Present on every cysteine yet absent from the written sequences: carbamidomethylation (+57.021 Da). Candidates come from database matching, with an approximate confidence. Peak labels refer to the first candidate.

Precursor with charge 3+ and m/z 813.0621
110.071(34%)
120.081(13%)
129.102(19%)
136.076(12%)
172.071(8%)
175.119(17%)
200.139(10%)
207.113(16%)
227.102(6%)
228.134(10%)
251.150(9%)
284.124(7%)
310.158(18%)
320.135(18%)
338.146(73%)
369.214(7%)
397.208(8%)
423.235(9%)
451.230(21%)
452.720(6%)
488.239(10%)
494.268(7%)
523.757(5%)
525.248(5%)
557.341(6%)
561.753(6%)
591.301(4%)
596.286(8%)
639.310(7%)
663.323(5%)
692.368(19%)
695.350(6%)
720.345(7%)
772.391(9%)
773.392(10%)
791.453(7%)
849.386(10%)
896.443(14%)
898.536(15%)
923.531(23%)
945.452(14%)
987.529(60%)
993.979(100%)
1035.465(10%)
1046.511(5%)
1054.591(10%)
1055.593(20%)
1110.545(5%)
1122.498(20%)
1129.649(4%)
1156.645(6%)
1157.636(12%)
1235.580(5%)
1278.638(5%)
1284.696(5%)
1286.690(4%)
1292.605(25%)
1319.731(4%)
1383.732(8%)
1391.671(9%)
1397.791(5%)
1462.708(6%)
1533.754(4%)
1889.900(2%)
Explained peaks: 110.071: H immonium; 175.119: y1; 228.134: internal AVG; 251.150: internal HL; 320.135: b3-18; 338.146: b3; 423.235: a4; 451.230: b4; 452.720: b9^2; 488.239: b10^2; 523.757: b11^2; 525.248: internal PPGAMA; 561.753: y8^2; 591.301: y4; 720.345: y5; 773.392: b8; 849.386: y6; 945.452: y17^2; 993.979: y18^2; 1035.465: y7; 1046.511: b11; 1110.545: y20-17^2; 1122.498: y8; 1235.580: y9; 1292.605: y10; 1391.671: y11; 1462.708: y12; 1533.754: y13; 1889.900: y17
Possible identities:
- EAHLPPGAMAAVGLSWEECKQR (prob. 0.99)
Formula: C105H165N31O32S2; Error: -1.4 ppm; Share of listed intensity explained: 54%; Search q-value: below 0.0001; Organism: Homo sapiens; Precursor neutral mass: 2436.164 Da; Order not shown by the fragments: E1-H3, P6-A8, C19-Q21

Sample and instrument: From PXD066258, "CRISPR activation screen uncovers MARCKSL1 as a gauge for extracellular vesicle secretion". Material from Homo sapiens was analysed. Proteins were subjected to digestion with trypsin. Fragmentation technique: HCD.